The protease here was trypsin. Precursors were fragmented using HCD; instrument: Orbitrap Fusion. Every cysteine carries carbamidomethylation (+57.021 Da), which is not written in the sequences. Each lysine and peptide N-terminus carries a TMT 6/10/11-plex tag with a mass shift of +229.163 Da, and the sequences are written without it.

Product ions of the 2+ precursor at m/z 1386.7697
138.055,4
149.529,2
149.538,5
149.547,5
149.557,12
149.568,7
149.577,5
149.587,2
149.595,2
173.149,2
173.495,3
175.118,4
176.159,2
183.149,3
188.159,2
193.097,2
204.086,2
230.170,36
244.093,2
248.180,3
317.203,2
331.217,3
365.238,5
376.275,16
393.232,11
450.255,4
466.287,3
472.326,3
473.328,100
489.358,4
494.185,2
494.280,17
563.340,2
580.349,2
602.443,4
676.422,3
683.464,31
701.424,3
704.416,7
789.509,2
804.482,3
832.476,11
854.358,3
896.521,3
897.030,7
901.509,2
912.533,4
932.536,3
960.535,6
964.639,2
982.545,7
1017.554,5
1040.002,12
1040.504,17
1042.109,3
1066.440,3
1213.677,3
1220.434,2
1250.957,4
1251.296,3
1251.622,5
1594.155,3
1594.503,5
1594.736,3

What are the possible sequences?
YTPLQQGPVGINVTYGGDPIPK
Probability: 0.99

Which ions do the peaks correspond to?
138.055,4 none
149.529,2 none
149.538,5 none
149.547,5 none
149.557,12 none
149.568,7 none
149.577,5 none
149.587,2 none
149.595,2 none
173.149,2 none
173.495,3 none
175.118,4 none
176.159,2 none
183.149,3 none
188.159,2 none
193.097,2 none
204.086,2 none
230.170,36 tag ion
244.093,2 none
248.180,3 none
317.203,2 none
331.217,3 none
365.238,5 a1
376.275,16 y1
393.232,11 b1
450.255,4 none
466.287,3 a2
472.326,3 none
473.328,100 y2
489.358,4 none
494.185,2 none
494.280,17 b2
563.340,2 a3
580.349,2 internal-PVGINV
602.443,4 none
676.422,3 a4
683.464,31 y4
701.424,3 none
704.416,7 b4
789.509,2 none
804.482,3 a5
832.476,11 b5
854.358,3 none
896.521,3 none
897.030,7 none
901.509,2 none
912.533,4 y7
932.536,3 a6
960.535,6 b6
964.639,2 none
982.545,7 none
1017.554,5 b7
1040.002,12 none
1040.504,17 none
1042.109,3 none
1066.440,3 none
1213.677,3 b9
1220.434,2 none
1250.957,4 none
1251.296,3 none
1251.622,5 none
1594.155,3 none
1594.503,5 none
1594.736,3 none